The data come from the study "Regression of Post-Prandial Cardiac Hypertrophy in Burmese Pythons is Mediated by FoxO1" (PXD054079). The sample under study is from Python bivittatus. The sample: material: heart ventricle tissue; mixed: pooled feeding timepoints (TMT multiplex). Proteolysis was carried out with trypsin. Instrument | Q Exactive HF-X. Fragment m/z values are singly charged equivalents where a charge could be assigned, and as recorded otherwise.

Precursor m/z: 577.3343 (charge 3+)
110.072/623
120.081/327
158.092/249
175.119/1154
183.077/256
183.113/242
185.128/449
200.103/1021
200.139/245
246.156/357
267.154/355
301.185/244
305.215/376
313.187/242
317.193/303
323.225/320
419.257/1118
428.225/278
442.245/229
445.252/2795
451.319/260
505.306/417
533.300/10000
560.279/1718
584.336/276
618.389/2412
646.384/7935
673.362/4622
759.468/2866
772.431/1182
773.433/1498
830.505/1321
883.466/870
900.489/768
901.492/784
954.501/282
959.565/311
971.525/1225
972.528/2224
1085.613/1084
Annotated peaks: y1-NH3 158.092 | y1 175.119 | int(LA) 185.128 | int(AQ) 200.103 | y2 246.156 | cleaved tag 305.215 | int(LAQ) 313.187 | y3 317.193 | b1 419.257 | y4-NH3 428.225 | y4 445.252 | a2 505.306 | b2 533.300 | y5 560.279 | a3 618.389 | b3 646.384 | y6 673.362 | b4 759.468 | y7 772.431 | b5 830.505 | y8-NH3 883.466 | y8 900.489 | y8 isotope 901.492 | y9-NH3 954.501 | y9 971.525
Possible identities:
* (+304.21)-NNILAQVLDQAAR (99%)
Modifications: a TMTpro tag on the N-terminus
Elemental formula: C68[13C]7H129N21[15N]2O23
Precursor error: +0.2 ppm
Matched intensity: 84%
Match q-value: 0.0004
Protein: Programmed cell death protein 5 (PDCD5, A0A9F2W7U1)
Location: 42-54
Residues the ladder does not order: none